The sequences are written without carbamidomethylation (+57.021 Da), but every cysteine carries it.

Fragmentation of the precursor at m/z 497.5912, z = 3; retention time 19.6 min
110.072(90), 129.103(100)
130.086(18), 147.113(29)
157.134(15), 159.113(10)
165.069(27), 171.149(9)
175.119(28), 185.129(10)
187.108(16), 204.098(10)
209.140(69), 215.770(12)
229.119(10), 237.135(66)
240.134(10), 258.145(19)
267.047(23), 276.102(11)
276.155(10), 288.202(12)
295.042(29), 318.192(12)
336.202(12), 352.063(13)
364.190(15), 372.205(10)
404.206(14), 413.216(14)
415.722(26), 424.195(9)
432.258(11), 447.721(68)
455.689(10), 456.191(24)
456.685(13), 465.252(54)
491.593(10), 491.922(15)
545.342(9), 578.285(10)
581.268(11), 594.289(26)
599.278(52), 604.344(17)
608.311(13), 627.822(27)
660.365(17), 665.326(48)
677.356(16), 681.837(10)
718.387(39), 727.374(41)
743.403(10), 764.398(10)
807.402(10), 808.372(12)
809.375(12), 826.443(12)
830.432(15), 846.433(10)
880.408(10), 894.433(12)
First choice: HVVEEAVKGEHEK - 99%
Mods: none
Molecular formula: C64H103N19O22
Monoisotopic mass: 1489.7525 Da
Bonds covered: 10 of 12
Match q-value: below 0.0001
Protein: Uncharacterized protein (Esi_0152_0044, D8LFX3)
Residues: 8-20
Species: Ectocarpus siliculosus
Measured neutral mass: 1489.752 Da
Stretches of unproven order: G9-E10
Fragment assignments: 110.072 [immonium H]; 129.103 [y1-H2O+]; 130.086 [y1-NH3+]; 147.113 [y1+]; 209.140 [a2+]; 229.119 [VE internal]; 237.135 [b2+]; 258.145 [y2-H2O+]; 276.155 [y2+]; 318.192 [b3-H2O+]; 336.202 [b3+]; 364.190 [y6++]; 413.216 [y3+]; 491.593 [parent-H2O+++]; 578.285 [y10++]; 581.268 [y5-H2O+]; 594.289 [b5+]; 599.278 [y5+]; 608.311 [b11++]; 627.822 [y11++]; 665.326 [b6+]; 677.356 [y12++]; 727.374 [y6+]; 764.398 [b7+]; 826.443 [y7+]

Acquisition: Biological source: Ectocarpus siliculosus. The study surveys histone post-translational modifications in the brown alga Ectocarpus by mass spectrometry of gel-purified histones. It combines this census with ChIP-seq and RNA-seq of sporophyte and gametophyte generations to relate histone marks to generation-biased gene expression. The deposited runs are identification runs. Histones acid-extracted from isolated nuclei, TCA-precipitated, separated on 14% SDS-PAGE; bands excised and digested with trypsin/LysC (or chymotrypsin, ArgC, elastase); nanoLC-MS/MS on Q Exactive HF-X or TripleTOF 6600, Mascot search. The sample: strain: Ec32; material: histones from isolated nuclei; extract: acid-extracted histones, SDS-PAGE gel band, protease digest. Proteins were digested with trypsin. MS instrument: Q Exactive HF-X | fragmentation: HCD.